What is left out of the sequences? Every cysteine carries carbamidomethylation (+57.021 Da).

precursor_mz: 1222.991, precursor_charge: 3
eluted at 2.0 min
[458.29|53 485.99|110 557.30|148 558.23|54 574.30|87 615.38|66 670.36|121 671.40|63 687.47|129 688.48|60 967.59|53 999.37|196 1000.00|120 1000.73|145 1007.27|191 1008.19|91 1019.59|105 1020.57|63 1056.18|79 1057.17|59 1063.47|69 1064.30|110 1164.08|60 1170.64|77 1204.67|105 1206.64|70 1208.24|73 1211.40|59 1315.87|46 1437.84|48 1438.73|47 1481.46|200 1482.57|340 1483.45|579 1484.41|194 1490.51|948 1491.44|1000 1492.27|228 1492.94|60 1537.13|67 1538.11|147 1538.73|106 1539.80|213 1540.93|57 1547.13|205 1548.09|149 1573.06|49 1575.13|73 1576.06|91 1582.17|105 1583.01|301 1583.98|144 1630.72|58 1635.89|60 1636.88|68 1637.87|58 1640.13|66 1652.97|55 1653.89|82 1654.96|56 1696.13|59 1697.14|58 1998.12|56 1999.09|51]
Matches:
1) QFNIALPAQTLETLILHVQVTSTEPDLVSFLTK (probable)
Calculated mass: 3665.9920 Da | Bond coverage: 8 of 32 | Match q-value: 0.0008
Fragment assignments: 557.30 [b5-NH3], 558.23 [b5-NH3 13C], 574.30 [b5], 670.36 [b6-NH3], 671.40 [b6-NH3 13C], 687.47 [b6], 688.48 [b6 13C], 1007.27 [y18 2+], 1019.59 [y9], 1020.57 [y9 13C], 1064.30 [y19 2+], 1315.87 [b24-H2O 2+], 1437.84 [y13], 1438.73 [y13 13C], 1490.51 [y27 2+], 1537.13 [b28 2+], 1538.73 [y28-H2O 2+ or y28-NH3 2+], 1547.13 [y28 2+], 1583.01 [y29 2+], 1635.89 [b15-H2O], 1636.88 [b15-NH3], 1637.87 [b15-NH3 13C], 1653.89 [b15 or b30 2+]

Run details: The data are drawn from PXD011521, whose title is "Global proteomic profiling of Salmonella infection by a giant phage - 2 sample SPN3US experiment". The digest was prepared with trypsin. Spectra were acquired on LTQ Orbitrap Velos. Fragment masses are of low resolution, good to about 0.5 m/z.